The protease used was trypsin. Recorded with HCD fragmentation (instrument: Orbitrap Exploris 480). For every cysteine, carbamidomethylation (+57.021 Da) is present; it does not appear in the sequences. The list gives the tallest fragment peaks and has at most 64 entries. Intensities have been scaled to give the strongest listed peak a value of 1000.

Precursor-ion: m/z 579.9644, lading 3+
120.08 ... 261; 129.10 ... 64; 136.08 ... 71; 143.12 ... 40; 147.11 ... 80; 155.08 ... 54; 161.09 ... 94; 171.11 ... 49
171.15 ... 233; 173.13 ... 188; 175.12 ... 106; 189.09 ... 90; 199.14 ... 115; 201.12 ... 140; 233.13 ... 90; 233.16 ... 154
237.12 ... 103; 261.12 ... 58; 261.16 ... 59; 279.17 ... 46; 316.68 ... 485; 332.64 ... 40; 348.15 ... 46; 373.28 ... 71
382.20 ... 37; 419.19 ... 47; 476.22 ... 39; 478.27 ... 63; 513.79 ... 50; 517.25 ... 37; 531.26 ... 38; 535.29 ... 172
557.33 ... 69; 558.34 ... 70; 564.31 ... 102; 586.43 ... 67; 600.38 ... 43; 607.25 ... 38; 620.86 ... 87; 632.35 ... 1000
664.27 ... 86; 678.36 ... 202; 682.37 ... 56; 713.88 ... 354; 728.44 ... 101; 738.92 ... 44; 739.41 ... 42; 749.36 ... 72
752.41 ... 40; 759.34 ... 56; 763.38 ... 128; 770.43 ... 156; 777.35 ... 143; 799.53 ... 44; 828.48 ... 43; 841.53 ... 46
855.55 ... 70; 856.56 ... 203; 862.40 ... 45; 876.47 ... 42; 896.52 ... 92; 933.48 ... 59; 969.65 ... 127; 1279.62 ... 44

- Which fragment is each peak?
  175.12 -> y1 | 478.27 -> y4 | 535.29 -> y5 | 632.35 -> y6 | 316.68 -> y6++ | 763.38 -> y7 | 382.20 -> y7++ | 876.47 -> y8 | 933.48 -> y9 | 1279.62 -> y13 | 199.14 -> b2 | 862.40 -> b9 | 171.15 -> a2 | 143.12 -> int GL-CO | 155.08 -> int PG | 171.11 -> int GL | 233.13 -> int PY-CO | 261.12 -> int PY | 348.15 -> int PYS | 419.19 -> int PYSA | 607.25 -> int PYSAGM | 120.08 -> Imm-F | 136.08 -> Imm-Y

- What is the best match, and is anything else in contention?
  VVPYSAGMGLMPGGVFR (high)

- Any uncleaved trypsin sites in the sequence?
  Missed sites: 0.